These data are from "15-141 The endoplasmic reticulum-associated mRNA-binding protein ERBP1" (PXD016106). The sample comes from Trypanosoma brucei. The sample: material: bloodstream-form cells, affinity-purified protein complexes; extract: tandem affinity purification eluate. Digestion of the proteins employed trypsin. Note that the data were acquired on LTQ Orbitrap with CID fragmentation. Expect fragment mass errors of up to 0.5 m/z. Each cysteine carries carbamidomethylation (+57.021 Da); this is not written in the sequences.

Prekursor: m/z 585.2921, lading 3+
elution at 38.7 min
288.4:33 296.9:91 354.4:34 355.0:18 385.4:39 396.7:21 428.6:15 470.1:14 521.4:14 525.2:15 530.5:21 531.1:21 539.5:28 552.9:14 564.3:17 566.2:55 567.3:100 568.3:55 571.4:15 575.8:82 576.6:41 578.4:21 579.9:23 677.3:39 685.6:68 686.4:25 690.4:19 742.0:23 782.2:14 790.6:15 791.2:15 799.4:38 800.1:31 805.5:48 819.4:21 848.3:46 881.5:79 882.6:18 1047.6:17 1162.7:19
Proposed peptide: RIDYEQLEDFNRR - 99%
PTMs: none
Monoisotopic mass: 1752.8543 Da
Share of listed intensity explained: 35%
Backbone bonds with an ion: 6 of 12
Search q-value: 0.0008
Observed mass: 1752.854 Da
Fragment matches: y4^2 296.9; b3 385.4; y8-18^2 or b4-18 530.5; y8^2 539.5; b5 677.3; y10^2 685.6; y5-17 690.4; b12^2 or y12-18^2 790.6; y12^2 799.4; b6 805.5; y6-17 819.4; b8 1047.6; b9 1162.7